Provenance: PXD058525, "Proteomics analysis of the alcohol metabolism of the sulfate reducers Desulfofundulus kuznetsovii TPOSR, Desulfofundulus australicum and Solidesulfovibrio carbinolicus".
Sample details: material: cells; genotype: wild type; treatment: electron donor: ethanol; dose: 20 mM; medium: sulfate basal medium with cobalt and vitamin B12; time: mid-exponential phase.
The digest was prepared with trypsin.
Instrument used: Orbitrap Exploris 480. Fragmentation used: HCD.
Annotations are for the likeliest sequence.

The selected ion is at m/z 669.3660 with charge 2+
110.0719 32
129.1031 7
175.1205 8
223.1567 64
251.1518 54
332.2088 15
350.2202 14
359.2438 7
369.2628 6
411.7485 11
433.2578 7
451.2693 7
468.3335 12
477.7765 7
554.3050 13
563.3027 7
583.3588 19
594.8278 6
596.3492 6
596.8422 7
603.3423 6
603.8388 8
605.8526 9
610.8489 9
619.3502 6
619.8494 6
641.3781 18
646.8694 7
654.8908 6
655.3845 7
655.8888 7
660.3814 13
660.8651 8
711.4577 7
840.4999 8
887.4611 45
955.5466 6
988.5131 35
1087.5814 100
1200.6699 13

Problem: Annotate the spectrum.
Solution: [(175.12, "y1"), (359.24, "y3"), (887.46, "y8"), (988.51, "y9"), (1087.58, "y10"), (1200.67, "y11"), (251.15, "b2"), (350.22, "b3"), (451.27, "b4"), (332.21, "b3-H2O"), (433.26, "b4-H2O"), (223.16, "a2"), (110.07, "imm H")]

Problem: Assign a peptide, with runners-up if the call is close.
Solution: HIVTPTTNDALR 0.99

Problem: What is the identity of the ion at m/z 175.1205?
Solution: Identity of m/z 175.1205: y1 - the last residue (R), charge 1+.

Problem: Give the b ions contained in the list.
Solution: b2, b3 and b4.

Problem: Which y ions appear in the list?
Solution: y1, y3, y8, y9, y10 and y11.

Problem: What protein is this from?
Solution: Selenocysteine lyase (C3Y92_06890, A0A4P6HK48, Solidesulfovibrio carbinolicus), residues 430 to 441.